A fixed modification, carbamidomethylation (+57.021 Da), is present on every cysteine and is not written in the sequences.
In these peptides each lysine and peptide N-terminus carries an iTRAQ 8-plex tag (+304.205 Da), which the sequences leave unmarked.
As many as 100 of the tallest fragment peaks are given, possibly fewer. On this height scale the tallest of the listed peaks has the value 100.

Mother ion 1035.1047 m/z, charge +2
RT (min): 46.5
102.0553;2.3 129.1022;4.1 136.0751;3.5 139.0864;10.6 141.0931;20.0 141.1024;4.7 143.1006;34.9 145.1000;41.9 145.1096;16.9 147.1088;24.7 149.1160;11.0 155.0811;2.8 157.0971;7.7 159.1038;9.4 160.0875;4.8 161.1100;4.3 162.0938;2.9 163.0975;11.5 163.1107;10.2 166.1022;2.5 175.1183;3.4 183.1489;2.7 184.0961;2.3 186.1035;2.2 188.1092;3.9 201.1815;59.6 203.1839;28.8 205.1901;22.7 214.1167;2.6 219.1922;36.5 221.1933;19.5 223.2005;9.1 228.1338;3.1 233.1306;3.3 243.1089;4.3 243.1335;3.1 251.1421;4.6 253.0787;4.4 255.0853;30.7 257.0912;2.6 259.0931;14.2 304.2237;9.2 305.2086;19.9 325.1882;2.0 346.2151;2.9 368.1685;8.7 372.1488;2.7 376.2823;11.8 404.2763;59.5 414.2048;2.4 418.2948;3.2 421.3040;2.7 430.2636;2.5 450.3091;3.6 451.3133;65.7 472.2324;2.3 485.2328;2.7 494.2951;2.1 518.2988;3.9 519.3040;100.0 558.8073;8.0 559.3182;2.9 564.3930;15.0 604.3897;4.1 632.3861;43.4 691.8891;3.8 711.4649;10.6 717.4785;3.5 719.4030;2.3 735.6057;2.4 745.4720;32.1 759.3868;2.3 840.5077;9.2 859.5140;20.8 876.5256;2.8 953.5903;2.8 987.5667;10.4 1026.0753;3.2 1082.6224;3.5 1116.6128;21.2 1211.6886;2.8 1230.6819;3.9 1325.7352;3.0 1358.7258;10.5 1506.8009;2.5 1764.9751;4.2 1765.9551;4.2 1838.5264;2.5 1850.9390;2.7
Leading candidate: VDLLNQEIEFLK
Confidence: 0.99
Modified residues: only the fixed ones; Molecular formula: C81[13C]14H157N21[15N]2O27; Monoisotopic mass: 2068.2030 Da; Error: -3.9 ppm; Intensity explained: 45%; Bonds covered: 11 of 11; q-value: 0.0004; Residues the ladder does not order: none
Peak identities: y1 (451.3133), y2 (564.3930), y3 (711.4649), y4 (840.5077), y5 (953.5903), y6 (1082.6224), y9++ (719.4030), b1 (404.2763), b2 (519.3040), b3 (632.3861), b4 (745.4720), b5 (859.5140), b6 (987.5667), b7 (1116.6128), b9 (1358.7258), b8-H2O (1211.6886), a1 (376.2823), a3 (604.3897), a4 (717.4785), internal LN (228.1338), internal NQ (243.1089), internal EI (243.1335), internal NQE (372.1488), internal LNQE (485.2328), immonium E (102.0553), tag ion (305.2086)

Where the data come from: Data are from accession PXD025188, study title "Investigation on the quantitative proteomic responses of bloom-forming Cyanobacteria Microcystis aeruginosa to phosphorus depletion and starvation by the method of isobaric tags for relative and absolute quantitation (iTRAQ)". Sample species: Microcystis aeruginosa. Sample details: strain: FACHB-905; material: cells; medium: BG-11 with varied phosphorus; time: 7 days; mixed conditions: phosphorus 5.4 mg/L (2 replicates), 0.054 mg/L (3 replicates), 0 mg/L (3 replicates); fraction: SCX fraction 5. Enzyme: trypsin. The fragmentation method was HCD, and the measurements were made on Q Exactive HF.